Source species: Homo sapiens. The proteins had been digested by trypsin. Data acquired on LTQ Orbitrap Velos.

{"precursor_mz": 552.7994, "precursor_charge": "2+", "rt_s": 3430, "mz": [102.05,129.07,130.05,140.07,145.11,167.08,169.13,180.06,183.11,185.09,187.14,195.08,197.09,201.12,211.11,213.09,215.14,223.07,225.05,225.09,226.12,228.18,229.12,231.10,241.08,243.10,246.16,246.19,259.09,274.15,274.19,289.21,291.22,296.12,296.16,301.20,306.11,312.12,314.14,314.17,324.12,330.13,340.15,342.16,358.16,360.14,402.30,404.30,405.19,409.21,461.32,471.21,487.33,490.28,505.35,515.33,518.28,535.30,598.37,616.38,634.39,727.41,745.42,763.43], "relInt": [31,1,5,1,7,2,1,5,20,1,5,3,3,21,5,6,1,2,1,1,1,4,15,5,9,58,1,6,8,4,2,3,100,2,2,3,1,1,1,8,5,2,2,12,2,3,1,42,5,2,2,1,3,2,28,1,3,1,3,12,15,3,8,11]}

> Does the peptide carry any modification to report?
Yes. The peptide carries the following: acetylation on the N-terminus and an iTRAQ 4-plex tag on K8.

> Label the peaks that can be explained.
m/z 291.22: y1
m/z 404.30: y2
m/z 505.35: y3
m/z 634.39: y4
m/z 763.43: y5
m/z 243.10: b2
m/z 342.16: b3
m/z 471.21: b4
m/z 274.19: y1-NH3
m/z 487.33: y3-H2O
m/z 616.38: y4-H2O
m/z 745.42: y5-H2O
m/z 225.09: b2-H2O
m/z 314.17: a3
m/z 187.14: int. TL-CO
m/z 201.12: int. EV-CO
m/z 211.11: int. EV-H2O
m/z 213.09: int. ET-H2O
m/z 215.14: int. TL
m/z 229.12: int. EV
m/z 231.10: int. ET
m/z 241.08: int. EE-H2O
m/z 259.09: int. EE
m/z 340.15: int. EVE-H2O
m/z 358.16: int. EVE
m/z 360.14: int. EET
m/z 102.05: immonium E

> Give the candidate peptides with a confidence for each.
(ac)-AEVEETLK(itraq4)
Est. probability: 99%
Other candidates: -

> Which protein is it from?
Dynein light chain roadblock-type 1 (DYNLRB1, Q9NP97), residues 2 to 9 (other genes whose proteins hold it: 1).

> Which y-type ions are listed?
y1, y2, y3, y4 and y5.

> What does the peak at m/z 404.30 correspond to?
The signal at m/z 404.30 corresponds to y2, namely the last 2 residues (LK), charge 1+.